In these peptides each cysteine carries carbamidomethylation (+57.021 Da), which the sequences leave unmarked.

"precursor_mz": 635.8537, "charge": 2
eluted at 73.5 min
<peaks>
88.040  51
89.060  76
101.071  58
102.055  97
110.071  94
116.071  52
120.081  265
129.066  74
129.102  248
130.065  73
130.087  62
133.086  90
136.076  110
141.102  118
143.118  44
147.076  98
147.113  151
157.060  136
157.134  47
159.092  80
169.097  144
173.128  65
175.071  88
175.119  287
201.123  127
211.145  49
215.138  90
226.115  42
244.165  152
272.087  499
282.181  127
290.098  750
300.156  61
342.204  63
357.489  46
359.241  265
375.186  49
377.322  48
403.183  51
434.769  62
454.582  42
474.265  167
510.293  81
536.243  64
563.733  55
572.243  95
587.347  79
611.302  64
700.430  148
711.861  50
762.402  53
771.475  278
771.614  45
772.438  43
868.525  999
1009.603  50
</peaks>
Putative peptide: SSDLPALIDLAR
ID confidence: near certain, 99%
Modifications: none | Intensity explained: 63% | Bond coverage: 9 of 11 | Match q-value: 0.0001 | Measured neutral mass: 1269.693 Da
Interpreted peaks: 868.525 y8, 290.098 b3, 272.087 b3-H2O, 175.119 y1, 771.475 y7, 359.241 y3, 474.265 y4, 700.430 y6, 169.097 internal PA, 157.060 b2-H2O, 282.181 internal LPA, 141.102 internal PA-CO, 147.076 a2, 175.071 b2, 510.293 internal PALID, 587.347 y5, 342.204 y6-NH3²⁺, 434.769 y8²⁺, 300.156 internal DLA, 403.183 b4, 88.040 imm. D, 211.145 internal LP, 375.186 a4

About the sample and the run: The sample was digested using trypsin. Acquisition details: instrument Q Exactive, fragmentation HCD.